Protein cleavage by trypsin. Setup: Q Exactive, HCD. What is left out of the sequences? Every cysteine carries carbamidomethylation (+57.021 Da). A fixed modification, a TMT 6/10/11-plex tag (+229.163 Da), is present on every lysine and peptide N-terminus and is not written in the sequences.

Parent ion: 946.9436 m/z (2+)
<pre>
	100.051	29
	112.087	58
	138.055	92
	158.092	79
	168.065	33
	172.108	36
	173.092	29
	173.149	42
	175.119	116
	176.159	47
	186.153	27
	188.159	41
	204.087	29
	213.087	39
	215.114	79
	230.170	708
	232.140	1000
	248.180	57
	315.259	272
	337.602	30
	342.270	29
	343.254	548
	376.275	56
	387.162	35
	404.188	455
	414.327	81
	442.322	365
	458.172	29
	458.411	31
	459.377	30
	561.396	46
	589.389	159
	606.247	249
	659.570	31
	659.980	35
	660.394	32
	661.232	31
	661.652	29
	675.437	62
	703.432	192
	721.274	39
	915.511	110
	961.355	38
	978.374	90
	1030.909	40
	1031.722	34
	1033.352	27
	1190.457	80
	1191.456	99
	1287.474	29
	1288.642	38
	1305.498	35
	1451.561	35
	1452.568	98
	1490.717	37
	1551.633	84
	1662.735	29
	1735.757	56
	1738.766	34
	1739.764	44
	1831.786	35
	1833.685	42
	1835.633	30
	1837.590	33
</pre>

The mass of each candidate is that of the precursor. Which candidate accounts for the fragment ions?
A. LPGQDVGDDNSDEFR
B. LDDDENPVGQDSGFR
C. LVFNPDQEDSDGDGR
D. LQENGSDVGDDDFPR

Option C: LVFNPDQEDSDGDGR. How many b and y ions does each candidate match? 2 for A, 2 for B, 13 for C and 2 for D.

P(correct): 99%
Peak assignments: R-NH3 immonium (112.09), y1-NH3 (158.09), y1 (175.12), internal PD (213.09), y2-NH3 (215.11), intact tag (230.17), y2 (232.14), a1 (315.26), b1 (343.25), y4-NH3 (387.16), y4 (404.19), a2 (414.33), b2 (442.32), a3 (561.40), b3 (589.39), y6 (606.25), a4 (675.44), b4 (703.43), y7 (721.27), b6 (915.51), y9-NH3 (961.36), y9 (978.37), y11 (1190.46), y11 isotope (1191.46), y12-NH3 (1287.47), y13 (1451.56)